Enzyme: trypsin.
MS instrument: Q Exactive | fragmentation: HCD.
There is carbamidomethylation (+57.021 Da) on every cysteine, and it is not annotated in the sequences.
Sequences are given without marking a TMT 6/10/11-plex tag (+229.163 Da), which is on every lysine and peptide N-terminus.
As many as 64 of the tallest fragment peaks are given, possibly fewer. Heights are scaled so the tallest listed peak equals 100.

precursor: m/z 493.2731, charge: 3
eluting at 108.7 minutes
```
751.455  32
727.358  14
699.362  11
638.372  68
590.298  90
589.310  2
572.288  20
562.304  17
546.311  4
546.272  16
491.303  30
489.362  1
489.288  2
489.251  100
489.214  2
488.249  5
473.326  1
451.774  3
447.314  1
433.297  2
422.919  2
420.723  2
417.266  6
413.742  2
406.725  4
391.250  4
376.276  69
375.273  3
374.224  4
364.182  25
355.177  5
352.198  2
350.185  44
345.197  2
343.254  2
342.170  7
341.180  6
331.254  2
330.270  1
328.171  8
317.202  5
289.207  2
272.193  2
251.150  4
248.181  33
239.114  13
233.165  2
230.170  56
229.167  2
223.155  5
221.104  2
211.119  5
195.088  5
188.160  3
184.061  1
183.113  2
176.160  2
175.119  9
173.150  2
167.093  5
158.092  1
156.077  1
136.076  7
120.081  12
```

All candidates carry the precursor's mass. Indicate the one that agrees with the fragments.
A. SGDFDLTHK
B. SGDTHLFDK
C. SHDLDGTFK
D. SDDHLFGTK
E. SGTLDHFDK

Option B.

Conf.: very strong
Annotated peaks: 376.28 y1 | 491.30 y2 | 638.37 y3 | 751.46 y4 | 317.20 b1 | 374.22 b2 | 489.25 b3 | 590.30 b4 | 727.36 b5 | 364.18 b5 2+ | 420.72 b6 2+ | 572.29 b4-H2O | 355.18 b5-H2O 2+ | 289.21 a1 | 562.30 a4 | 699.36 a5 | 211.12 internal TH-CO | 221.10 internal TH-H2O | 223.16 internal HL-CO | 239.11 internal TH | 251.15 internal HL | 352.20 internal THL | 120.08 F immonium | 230.17 intact tag